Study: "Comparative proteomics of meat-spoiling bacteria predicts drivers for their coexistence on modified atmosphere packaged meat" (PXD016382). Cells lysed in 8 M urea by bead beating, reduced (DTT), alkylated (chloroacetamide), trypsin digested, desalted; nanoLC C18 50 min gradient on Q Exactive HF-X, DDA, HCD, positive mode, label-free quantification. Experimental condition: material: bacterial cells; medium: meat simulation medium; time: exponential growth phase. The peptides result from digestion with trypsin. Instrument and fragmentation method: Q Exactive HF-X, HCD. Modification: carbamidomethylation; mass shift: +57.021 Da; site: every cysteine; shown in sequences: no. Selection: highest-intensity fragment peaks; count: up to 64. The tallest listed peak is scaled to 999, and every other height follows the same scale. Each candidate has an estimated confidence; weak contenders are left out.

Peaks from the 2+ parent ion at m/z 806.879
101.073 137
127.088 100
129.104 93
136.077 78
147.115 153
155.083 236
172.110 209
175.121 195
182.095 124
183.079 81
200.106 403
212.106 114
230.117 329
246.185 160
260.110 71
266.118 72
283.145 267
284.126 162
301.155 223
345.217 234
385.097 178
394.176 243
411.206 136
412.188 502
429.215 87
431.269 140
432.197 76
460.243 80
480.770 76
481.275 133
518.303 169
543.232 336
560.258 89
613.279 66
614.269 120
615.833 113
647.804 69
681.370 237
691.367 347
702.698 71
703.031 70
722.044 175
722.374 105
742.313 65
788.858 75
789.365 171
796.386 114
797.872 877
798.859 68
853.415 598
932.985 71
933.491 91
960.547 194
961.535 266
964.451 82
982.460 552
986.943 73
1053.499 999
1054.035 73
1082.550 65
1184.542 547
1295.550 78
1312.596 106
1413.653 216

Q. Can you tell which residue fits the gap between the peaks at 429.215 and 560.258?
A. It works out to 131.043, which fits methionine (M) (residue mass 131.040).

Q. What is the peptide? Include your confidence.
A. QATQMAEGDYSGQVK (confidence 0.99)

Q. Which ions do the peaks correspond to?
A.
| m/z | ion |
|---|---|
| 147.12 | y1+ |
| 246.19 | y2+ |
| 431.27 | y4+ |
| 518.30 | y5+ |
| 681.37 | y6+ |
| 853.42 | y8+ |
| 982.46 | y9+ |
| 1053.50 | y10+ |
| 1184.54 | y11+ |
| 1312.60 | y12+ |
| 1413.65 | y13+ |
| 200.11 | b2+ |
| 301.16 | b3+ |
| 429.22 | b4+ |
| 560.26 | b5+ |
| 129.10 | y1-H2O+ |
| 964.45 | y9-H2O+ |
| 647.80 | y12-H2O++ |
| 182.10 | b2-H2O+ |
| 183.08 | b2-NH3+ |
| 283.15 | b3-H2O+ |
| 284.13 | b3-NH3+ |
| 411.21 | b4-H2O+ |
| 412.19 | b4-NH3+ |
| 543.23 | b5-NH3+ |
| 613.28 | b6-H2O+ |
| 614.27 | b6-NH3+ |
| 101.07 | a1+ |
| 172.11 | a2+ |
| 797.87 | prec-H2O++ |
| 212.11 | TQ-H2O internal |
| 230.12 | TQ internal |
| 260.11 | QM internal |
| 432.20 | ATQM internal |
| 136.08 | Y immonium |